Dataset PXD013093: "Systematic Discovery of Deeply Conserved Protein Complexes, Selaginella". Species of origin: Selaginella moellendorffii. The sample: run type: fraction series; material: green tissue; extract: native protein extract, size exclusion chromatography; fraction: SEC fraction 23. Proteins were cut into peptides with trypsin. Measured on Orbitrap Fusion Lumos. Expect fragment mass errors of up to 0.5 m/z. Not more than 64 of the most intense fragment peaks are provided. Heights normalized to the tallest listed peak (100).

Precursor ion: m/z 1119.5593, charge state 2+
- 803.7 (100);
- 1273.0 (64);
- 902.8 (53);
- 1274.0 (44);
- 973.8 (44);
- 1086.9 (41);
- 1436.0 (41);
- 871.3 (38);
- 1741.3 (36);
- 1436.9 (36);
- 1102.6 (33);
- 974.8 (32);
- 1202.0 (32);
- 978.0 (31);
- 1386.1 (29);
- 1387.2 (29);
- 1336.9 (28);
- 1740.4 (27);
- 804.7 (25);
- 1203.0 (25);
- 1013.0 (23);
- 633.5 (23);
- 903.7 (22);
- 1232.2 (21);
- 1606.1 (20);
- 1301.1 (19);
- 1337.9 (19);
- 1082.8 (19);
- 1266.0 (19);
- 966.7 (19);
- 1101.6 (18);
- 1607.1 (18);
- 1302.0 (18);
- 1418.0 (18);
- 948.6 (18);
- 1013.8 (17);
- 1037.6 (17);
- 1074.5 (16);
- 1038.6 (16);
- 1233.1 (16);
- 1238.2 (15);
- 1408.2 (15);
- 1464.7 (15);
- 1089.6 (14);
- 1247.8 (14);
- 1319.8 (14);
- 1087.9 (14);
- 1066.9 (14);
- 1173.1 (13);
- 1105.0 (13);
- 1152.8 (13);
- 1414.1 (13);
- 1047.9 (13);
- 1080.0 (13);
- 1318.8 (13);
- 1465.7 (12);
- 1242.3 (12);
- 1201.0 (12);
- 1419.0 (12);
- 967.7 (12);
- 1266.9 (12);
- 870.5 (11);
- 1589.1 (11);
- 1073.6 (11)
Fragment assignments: 633.5 y(6)+, 803.7 y(8)+ +GL, 902.8 y(9)+ +V, 973.8 y(10)+ +A, 1086.9 y(11)+ +L, 1202.0 y(12)+ +D, 1273.0 y(13)+ +A, 1386.1 y(14)+ +I, 1047.9 y(20)++, 966.7 b(9)+, 1037.6 b(10)+ +A, 1152.8 b(11)+ +D, 1266.0 b(12)+ +L, 1336.9 b(13)+ +A, 1436.0 b(14)+ +V, 1606.1 b(16)+ +GL, 948.6 b(9)-H2O+, 1247.8 b(12)-H2O+, 1318.8 b(13)-H2O+, 804.7 y(8)+ 13C, 903.7 y(9)+ 13C, 967.7 b(9)+ 13C, 974.8 y(10)+ 13C, 1087.9 y(11)+ 13C, 1203.0 y(12)+ 13C, 1266.9 b(12)+ 13C, 1274.0 y(13)+ 13C, 1337.9 b(13)+ 13C, 1387.2 y(14)+ 13C, 1436.9 b(14)+ 13C, 1607.1 b(16)+ 13C
Likeliest peptide: SGETEDSFIADLAVGLSTGQIK (prob. 0.90)
Mods: none; Theoretical neutral mass: 2237.1063 Da; Precursor mass error: -1.0 ppm; Share of listed intensity explained: 60%; Cleavages seen: 9 of 21; Measured neutral mass: 2237.104 Da